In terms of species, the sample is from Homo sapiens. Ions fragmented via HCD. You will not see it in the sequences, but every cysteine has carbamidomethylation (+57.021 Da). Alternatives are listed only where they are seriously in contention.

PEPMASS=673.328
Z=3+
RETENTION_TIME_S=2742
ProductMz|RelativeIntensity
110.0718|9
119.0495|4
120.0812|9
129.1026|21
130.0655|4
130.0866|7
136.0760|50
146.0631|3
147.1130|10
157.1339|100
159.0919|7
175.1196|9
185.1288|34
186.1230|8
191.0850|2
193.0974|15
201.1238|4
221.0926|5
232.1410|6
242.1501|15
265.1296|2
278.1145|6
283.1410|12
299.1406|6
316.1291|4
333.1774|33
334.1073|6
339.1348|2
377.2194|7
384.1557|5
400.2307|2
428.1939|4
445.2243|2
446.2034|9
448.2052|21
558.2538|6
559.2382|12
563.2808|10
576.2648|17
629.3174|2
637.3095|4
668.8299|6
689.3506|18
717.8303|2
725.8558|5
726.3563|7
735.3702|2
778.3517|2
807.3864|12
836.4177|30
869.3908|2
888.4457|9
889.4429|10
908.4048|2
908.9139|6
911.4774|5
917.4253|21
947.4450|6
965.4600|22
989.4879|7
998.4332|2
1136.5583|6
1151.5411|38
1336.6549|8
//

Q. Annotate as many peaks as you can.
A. 120.0812 immonium F | 129.1026 y1-H2O | 130.0866 y1-NH3 | 136.0760 immonium Y | 147.1130 y1 | 157.1339 a2 | 159.0919 immonium W | 185.1288 b2 | 186.1230 int. GK | 193.0974 int. GY-CO | 221.0926 int. GY | 242.1501 b3 | 278.1145 int. YN | 316.1291 int. WE | 333.1774 y3 | 384.1557 int. GYY | 448.2052 y4 | 558.2538 y5-H2O | 559.2382 y5-NH3 | 576.2648 y5 | 668.8299 y11^2 | 689.3506 y6 | 725.8558 y12^2 | 726.3563 y12^2 isotope | 807.3864 y13^2 | 836.4177 y7 | 908.9139 y15-NH3^2 | 917.4253 y15^2 | 947.4450 y8-H2O | 965.4600 y8 | 1151.5411 y9 | 1336.6549 y11

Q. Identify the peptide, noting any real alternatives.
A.
1. ALGYYNGKWEFLQDGEK, probability 99%

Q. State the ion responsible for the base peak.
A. m/z 157.1339 = a2; the first 2 residues (AL), charge 1+, minus CO.

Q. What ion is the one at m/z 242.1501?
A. m/z 242.1501 represents b3, namely the first 3 residues (ALG), charge 1+.

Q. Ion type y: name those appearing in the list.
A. y1, y3, y4, y5, y6, y7, y8, y9, y11, y12, y13 and y15.